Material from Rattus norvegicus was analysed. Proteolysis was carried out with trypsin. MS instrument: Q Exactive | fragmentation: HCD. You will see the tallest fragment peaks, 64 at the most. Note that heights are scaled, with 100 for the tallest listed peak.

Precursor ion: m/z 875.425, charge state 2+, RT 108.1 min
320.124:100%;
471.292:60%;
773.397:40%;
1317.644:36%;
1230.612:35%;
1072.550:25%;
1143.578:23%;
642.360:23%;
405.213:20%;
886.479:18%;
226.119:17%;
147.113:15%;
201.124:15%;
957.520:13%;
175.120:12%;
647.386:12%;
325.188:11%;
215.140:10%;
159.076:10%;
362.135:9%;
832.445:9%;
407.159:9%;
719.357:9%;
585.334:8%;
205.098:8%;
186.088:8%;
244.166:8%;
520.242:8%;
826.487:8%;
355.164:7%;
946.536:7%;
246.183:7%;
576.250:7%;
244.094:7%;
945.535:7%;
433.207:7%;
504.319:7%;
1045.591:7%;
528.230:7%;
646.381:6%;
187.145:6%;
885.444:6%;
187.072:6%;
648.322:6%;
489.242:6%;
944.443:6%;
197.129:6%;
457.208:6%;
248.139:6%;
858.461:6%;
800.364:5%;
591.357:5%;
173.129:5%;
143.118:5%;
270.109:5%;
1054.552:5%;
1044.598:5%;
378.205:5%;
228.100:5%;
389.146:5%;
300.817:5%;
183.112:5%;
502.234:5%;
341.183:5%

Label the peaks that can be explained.
147.113	y(1)
246.183	y(2)
471.292	y(4)
585.334	y(5)
642.360	y(6)
773.397	y(7)
886.479	y(8)
957.520	y(9)
1072.550	y(10)
1143.578	y(11)
1230.612	y(12)
1317.644	y(13)
205.098	b(2)
320.124	b(3)
433.207	b(4)
520.242	b(5)
502.234	b(5)-H2O
405.213	a(4)
159.076	internal-SA
173.129	internal-LS-CO
183.112	internal-LS-H2O
187.072	internal-AS[Formyl]
201.124	internal-LS
226.119	internal-PQ
325.188	internal-PQV

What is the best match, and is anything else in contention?
1) FGDLSSAS[Formyl]AIMGNPQVK - strong

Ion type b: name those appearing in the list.
b2, b3, b4 and b5.

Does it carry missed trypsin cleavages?
It has none.